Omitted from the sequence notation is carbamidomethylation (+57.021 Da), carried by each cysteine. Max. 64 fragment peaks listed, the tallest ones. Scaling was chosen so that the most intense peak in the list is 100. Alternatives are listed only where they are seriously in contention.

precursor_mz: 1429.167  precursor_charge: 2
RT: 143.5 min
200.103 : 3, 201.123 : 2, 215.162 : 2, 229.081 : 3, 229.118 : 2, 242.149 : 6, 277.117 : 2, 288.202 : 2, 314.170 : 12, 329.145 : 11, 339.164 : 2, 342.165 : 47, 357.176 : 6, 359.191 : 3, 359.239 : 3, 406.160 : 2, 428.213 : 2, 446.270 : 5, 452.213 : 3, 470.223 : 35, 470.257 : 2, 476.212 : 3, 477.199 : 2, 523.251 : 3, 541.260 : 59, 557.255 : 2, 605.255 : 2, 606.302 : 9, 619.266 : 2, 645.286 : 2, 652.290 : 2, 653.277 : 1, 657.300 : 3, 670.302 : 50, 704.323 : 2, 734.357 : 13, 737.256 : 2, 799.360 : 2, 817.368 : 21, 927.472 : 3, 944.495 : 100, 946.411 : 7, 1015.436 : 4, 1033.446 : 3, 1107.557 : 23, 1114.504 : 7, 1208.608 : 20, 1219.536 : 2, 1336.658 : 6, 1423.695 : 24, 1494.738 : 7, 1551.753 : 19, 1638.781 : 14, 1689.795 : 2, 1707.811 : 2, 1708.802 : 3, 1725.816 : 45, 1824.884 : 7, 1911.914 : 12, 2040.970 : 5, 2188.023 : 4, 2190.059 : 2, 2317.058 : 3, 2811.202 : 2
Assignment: [+42.0106]-ADLQAEFESVSSGASQTYPIQCSALR [confident, 99%]
Monoisotopic mass: 2856.3236 Da
Share of listed intensity explained: 96%
Bonds covered: 22 of 25
Source protein: Eukaryotic translation initiation factor 5A (eif5a2, A0A671YVD4)
Position in protein: 2-27
Organism: Sparus aurata
Observed mass: 2856.319 Da
Peak identities:
200.103 : 3 = int QA, 201.123 : 2 = int DL-CO, 215.162 : 2 = unassigned, 229.081 : 3 = b2+, 229.118 : 2 = int DL, 242.149 : 6 = int LQ, 277.117 : 2 = int EF, 288.202 : 2 = y2+, 314.170 : 12 = a3+, 329.145 : 11 = int QAE, 339.164 : 2 = unassigned, 342.165 : 47 = b3+, 357.176 : 6 = int DLQ, 359.191 : 3 = unassigned, 359.239 : 3 = y3+, 406.160 : 2 = int EFE, 428.213 : 2 = int DLQA, 446.270 : 5 = y4+, 452.213 : 3 = b4-H2O+, 470.223 : 35 = b4+, 470.257 : 2 = unassigned, 476.212 : 3 = int QAEF, 477.199 : 2 = int AEFE, 523.251 : 3 = b5-H2O+, 541.260 : 59 = b5+, 557.255 : 2 = unassigned, 605.255 : 2 = unassigned, 606.302 : 9 = y5+, 619.266 : 2 = unassigned, 645.286 : 2 = unassigned, 652.290 : 2 = b6-H2O+, 653.277 : 1 = b6-NH3+, 657.300 : 3 = int PIQCSA, 670.302 : 50 = b6+, 704.323 : 2 = unassigned, 734.357 : 13 = y6+, 737.256 : 2 = unassigned, 799.360 : 2 = b7-H2O+, 817.368 : 21 = b7+, 927.472 : 3 = y8-NH3+, 944.495 : 100 = y8+, 946.411 : 7 = b8+, 1015.436 : 4 = b9-H2O+, 1033.446 : 3 = b9+, 1107.557 : 23 = y9+, 1114.504 : 7 = b10-H2O+, 1208.608 : 20 = y10+, 1219.536 : 2 = b11+, 1336.658 : 6 = y11+, 1423.695 : 24 = y12+, 1494.738 : 7 = y13+, 1551.753 : 19 = y14+, 1638.781 : 14 = y15+, 1689.795 : 2 = unassigned, 1707.811 : 2 = y16-H2O+, 1708.802 : 3 = y16-NH3+, 1725.816 : 45 = y16+, 1824.884 : 7 = y17+, 1911.914 : 12 = y18+, 2040.970 : 5 = y19+, 2188.023 : 4 = y20+, 2190.059 : 2 = unassigned, 2317.058 : 3 = y21+, 2811.202 : 2 = unassigned

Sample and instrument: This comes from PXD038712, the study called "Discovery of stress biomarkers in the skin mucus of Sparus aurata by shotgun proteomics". Source species: Sparus aurata. The sample: material: skin mucus; treatment: hypoxia. Cleavage enzyme: trypsin. Instrument of acquisition: Q Exactive.